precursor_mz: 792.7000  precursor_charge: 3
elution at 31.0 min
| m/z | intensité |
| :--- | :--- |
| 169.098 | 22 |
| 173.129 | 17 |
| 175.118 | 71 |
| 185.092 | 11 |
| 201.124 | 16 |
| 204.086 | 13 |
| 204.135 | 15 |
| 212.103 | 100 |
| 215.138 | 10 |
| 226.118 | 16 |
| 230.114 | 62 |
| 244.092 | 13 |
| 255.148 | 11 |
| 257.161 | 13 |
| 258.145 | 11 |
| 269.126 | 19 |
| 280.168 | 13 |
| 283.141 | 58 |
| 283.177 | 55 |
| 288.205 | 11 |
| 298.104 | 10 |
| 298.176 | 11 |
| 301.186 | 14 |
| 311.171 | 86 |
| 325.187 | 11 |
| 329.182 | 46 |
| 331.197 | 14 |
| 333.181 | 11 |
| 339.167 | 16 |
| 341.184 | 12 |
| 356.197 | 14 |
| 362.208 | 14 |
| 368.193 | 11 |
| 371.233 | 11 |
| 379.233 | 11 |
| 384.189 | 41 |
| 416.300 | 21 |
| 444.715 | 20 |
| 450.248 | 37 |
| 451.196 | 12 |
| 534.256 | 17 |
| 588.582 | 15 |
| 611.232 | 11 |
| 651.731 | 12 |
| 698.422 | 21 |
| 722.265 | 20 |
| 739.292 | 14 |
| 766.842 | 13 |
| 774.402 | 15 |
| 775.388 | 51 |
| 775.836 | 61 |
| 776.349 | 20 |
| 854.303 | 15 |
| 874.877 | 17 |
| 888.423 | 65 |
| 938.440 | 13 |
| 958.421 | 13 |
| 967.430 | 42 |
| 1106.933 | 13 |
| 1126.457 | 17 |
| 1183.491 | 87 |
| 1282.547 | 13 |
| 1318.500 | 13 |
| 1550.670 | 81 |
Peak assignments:
* 169.098 = int. PA
* 173.129 = int. TV-CO
* 201.124 = int. TV
* 204.135 = y2+
* 212.103 = b3-H2O+
* 230.114 = b3+
* 244.092 = int. DQ
* 269.126 = int. PGN
* 283.141 = int. PAN
* 301.186 = a4+
* 311.171 = b4-H2O+
* 329.182 = b4+
* 368.193 = int. PGNV
* 384.189 = int. PANT
* 451.196 = y4+
* 611.232 = y5+
* 722.265 = y6-NH3+
* 739.292 = y6+
* 766.842 = y15-H2O++
* 775.836 = y15++
* 854.303 = y7+
* 874.877 = y17-NH3++
* 958.421 = y19-H2O++
* 967.430 = y19++
* 1126.457 = y10+
* 1183.491 = y11+
* 1282.547 = y12+
* 1550.670 = y15+
Candidate sequences:
- GATVLPANTPGNVGSGKDQC[Carbamidomethyl]C[Carbamidomethyl]SGK with an M+1 precursor (prob. 0.75)
- GATVLPAN[Deamidated]TPGNVGSGKDQC[Carbamidomethyl]C[Carbamidomethyl]SGK (prob. 0.15)
Taxon: Homo sapiens | Precursor neutral mass: 2375.078 Da (M+1 peak)

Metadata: Taxonomy: Homo sapiens. Cryosections lysed in urea/ammonium bicarbonate, reduced, alkylated, trypsin digested; SCX microspin fractionation with KCl step elution (0–500 mM), C18 desalting; nano-LC C18 50 cm 3 h gradient, Q Exactive top10 DDA HCD. The sample: material: lymph node metastasis tissue; clinical group: metastatic melanoma; extract: tryptic peptides, SCX fractionated; method: nano-LC C18, Q Exactive top10 DDA; fraction: SCX fraction 60 mM KCl. The proteins had been digested by trypsin. Ion dissociation was performed by HCD.